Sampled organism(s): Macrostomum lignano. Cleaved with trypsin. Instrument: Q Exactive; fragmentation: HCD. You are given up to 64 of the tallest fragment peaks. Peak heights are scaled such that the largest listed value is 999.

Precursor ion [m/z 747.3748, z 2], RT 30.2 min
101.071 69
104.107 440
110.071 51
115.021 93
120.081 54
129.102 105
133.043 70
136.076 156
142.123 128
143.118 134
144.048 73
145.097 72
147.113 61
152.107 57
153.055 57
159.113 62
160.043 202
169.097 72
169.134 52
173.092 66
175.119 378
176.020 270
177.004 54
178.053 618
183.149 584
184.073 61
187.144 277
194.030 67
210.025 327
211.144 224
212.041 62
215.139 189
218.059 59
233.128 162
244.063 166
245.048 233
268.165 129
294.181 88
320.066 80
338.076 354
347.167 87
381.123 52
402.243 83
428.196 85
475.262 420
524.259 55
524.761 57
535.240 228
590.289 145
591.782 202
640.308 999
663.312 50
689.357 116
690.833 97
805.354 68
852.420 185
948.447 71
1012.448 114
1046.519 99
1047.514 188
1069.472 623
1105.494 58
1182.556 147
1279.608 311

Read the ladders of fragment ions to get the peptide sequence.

Precursor m/z 747.3748, charge 2+, neutral mass 1492.735 Da.

For the y series, read from the C-terminus and start from water plus a proton (19.018):
y1 175.119: +156.101 = R
y3 347.167: +172.048 = a gap consistent with D + G
y4 475.262: +128.095 = K
y5 590.289: +115.027 = D
y6 689.357: +99.068 = V
y7 852.420: +163.063 = Y
y8 1012.448: +160.028 = C(+57.02)
y9 1069.472: +57.024 = G
y10 1182.556: +113.084 = L/I
y11 1279.608: +97.052 = P
Intact peptide (MH+) less the final y ion: 214.13 = a gap consistent with L/I + T

Reading, N- to C-terminus: [gap 214.13]PLGC[Carbamidomethyl]YVDK[gap 172.048]R (unresolved stretches are given as masses). Leu and Ile weigh the same, so both are written L.

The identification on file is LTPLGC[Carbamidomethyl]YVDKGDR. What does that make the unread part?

214.13 = LT (calculated 214.132)
172.048 = GD (calculated 172.048)
Calculated mass 1492.734 Da; observed 1492.735 Da.

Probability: 99%
Peak labels: 133.043 is immonium C(cam), 136.076 is immonium Y, 175.119 is y1, 183.149 is internal PL-28, 187.144 is a2, 211.144 is internal PL, 215.139 is b2, 218.059 is internal GC[Carbamidomethyl], 268.165 is internal PLG, 294.181 is b3-18, 347.167 is y3, 381.123 is internal GC[Carbamidomethyl]Y, 428.196 is internal PLGC[Carbamidomethyl], 475.262 is y4, 535.240 is y9(2+), 590.289 is y5, 591.782 is y10(2+), 640.308 is y11(2+), 689.357 is y6, 690.833 is y12(2+), 852.420 is y7, 1012.448 is y8, 1069.472 is y9, 1182.556 is y10, 1279.608 is y11